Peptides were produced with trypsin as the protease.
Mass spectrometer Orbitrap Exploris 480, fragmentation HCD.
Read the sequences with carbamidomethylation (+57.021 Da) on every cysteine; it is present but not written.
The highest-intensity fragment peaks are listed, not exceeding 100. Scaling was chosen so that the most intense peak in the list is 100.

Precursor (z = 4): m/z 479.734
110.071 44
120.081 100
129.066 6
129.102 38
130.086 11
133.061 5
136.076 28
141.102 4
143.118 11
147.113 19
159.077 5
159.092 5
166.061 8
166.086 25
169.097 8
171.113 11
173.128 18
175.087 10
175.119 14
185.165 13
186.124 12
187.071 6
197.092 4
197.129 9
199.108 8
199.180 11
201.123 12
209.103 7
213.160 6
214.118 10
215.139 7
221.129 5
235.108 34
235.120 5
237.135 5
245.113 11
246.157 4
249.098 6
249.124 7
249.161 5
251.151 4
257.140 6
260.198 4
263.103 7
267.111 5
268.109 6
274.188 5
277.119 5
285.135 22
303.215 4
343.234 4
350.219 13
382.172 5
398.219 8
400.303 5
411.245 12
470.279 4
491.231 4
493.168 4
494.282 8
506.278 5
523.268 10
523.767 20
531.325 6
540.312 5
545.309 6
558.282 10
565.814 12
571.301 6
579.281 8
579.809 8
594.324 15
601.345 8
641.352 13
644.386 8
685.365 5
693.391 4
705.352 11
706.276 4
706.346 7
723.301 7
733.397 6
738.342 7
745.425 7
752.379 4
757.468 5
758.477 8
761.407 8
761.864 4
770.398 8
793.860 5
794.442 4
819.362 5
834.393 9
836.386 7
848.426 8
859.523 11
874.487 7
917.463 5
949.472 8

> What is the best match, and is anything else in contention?
VNVQHEDIFEFM(+15.99)HRV
Confidence: 0.99

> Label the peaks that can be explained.
120.081 immonium F, 110.071 immonium H, 641.352 y5-CH4SO, 186.124 a2, 411.245 y3, 705.352 y5, 558.282 y4, 214.118 b2, 834.393 y6, 494.282 y4-CH4SO, 770.398 y6-CH4SO, 706.346 y11-CH4SO²⁺, 738.342 y11²⁺, 274.188 y2, 917.463 y7-CH4SO, 793.860 y12-NH3²⁺, 491.231 y7²⁺, 197.092 b2-NH3

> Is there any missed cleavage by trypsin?
1 missed: after R14.

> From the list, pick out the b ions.
b2.